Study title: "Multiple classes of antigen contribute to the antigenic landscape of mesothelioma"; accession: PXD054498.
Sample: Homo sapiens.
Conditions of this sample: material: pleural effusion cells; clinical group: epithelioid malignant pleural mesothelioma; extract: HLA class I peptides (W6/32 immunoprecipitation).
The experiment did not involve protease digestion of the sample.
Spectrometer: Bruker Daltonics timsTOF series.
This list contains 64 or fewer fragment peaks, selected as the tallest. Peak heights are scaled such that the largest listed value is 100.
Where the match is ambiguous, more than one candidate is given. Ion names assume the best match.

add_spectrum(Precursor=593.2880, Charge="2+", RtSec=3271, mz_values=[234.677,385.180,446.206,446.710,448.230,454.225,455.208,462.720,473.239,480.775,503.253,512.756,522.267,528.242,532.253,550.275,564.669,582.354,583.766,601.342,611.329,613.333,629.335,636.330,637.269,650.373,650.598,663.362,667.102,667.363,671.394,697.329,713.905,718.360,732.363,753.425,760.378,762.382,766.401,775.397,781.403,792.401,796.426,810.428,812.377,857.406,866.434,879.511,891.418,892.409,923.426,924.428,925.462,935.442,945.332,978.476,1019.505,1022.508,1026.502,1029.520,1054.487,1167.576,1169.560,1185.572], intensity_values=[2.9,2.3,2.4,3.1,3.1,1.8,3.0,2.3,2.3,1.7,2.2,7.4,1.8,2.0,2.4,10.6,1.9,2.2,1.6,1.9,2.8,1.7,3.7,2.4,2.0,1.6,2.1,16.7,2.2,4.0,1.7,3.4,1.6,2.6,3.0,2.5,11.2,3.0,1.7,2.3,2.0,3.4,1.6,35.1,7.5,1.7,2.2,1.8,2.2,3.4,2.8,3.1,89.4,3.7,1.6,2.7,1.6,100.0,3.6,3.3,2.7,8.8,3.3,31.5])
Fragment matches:
| m/z | ion |
|---|---|
| 550.275 | y4 |
| 663.362 | y5 |
| 810.428 | y6 |
| 925.462 | y7 |
| 1022.508 | y8 |
| 792.401 | b6 |
| 923.426 | b7 |
| 1054.487 | b8 |
| 454.225 | y7-H2O(2+) |
| 503.253 | y8-NH3(2+) |
| 775.397 | b6-NH3 |
| 1185.572 | precursor |
| 473.239 | int(PDFL) |
| 629.335 | int(PDFLR) |
| 760.378 | int(PDFLRM) |
| 924.428 | b7+i |
Best match: YPDFLRMML 99%
Molecular formula: C55H84N12O13S2
Calculated monoisotopic mass: 1184.5722 Da
Mass error: -9.1 ppm
Matched intensity: 71%
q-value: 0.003
Species: Homo sapiens